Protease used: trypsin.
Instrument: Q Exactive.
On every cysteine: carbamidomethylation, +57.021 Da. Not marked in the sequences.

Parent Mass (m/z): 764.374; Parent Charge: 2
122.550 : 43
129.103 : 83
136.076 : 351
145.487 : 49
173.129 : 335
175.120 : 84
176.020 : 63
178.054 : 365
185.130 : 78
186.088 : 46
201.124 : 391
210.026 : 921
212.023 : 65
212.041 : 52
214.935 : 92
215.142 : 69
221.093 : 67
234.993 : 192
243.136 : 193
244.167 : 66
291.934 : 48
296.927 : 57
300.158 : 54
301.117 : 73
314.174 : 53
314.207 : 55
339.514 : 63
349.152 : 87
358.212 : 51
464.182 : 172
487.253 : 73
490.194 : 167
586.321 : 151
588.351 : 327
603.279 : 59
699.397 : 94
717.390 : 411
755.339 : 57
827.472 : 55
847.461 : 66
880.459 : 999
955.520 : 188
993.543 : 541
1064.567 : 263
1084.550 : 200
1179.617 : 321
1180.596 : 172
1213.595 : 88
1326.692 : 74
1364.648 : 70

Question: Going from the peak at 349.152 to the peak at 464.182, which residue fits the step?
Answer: Here the gap is 115.030, a match for aspartate (D) with its residue mass of 115.027.

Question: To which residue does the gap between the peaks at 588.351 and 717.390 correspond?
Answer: Gap of 129.039 observed, consistent with residue mass 129.043 for glutamate (E).

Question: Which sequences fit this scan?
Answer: YGQDALYEGGLSVR
Chance of being right: 0.99

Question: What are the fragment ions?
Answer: 175.120 -> y1, 588.351 -> y6, 717.390 -> y7, 880.459 -> y8, 993.543 -> y9, 1064.567 -> y10, 1179.617 -> y11, 221.093 -> b2, 349.152 -> b3, 464.182 -> b4, 173.129 -> internal-LS-CO, 185.130 -> internal-AL, 186.088 -> internal-GQ, 201.124 -> internal-LS, 300.158 -> internal-DAL, 301.117 -> internal-GQD, 136.076 -> immonium Y

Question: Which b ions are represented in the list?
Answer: b2, b3 and b4.

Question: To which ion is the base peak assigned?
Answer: The m/z 880.459 peak is y8, meaning the last 8 residues (YEGGLSVR), charge 1+.

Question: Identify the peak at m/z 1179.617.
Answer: m/z 1179.617 is y11: the last 11 residues (DALYEGGLSVR), charge 1+.